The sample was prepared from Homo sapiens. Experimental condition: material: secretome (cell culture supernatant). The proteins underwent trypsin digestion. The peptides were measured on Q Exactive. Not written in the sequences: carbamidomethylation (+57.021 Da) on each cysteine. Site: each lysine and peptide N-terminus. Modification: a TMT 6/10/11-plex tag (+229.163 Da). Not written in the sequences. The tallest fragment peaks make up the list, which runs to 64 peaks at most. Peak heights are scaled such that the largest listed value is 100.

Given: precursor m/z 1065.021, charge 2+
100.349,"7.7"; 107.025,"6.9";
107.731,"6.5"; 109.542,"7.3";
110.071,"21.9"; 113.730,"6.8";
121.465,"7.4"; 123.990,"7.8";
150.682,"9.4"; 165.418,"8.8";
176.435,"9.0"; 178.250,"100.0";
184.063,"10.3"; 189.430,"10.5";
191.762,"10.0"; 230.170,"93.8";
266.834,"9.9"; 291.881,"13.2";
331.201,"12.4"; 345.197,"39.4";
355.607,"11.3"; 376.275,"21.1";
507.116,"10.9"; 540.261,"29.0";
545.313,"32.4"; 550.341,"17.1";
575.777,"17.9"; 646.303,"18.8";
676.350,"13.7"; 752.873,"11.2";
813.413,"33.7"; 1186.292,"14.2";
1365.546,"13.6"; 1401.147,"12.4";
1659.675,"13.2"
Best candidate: DWDNSGPFCGTISSK
Confidence: 90%
Mods: only the fixed ones; Elemental formula: C87[13C]8H143N21[15N]2O30S; Calculated monoisotopic mass: 2128.0301 Da; From protein: Protein PALS2 (PALS2, Q9NZW5); Position in protein: 290-304; Observed mass: 2128.027 Da; Order taken from the database: W2-D3, N4-I12
Peaks accounted for: 376.275 (y1 +K), 550.341 (y3 +SS), 345.197 (b1 +D), 646.303 (b3 +WD), 676.350 (y11-H2O++), 230.170 (tag ion)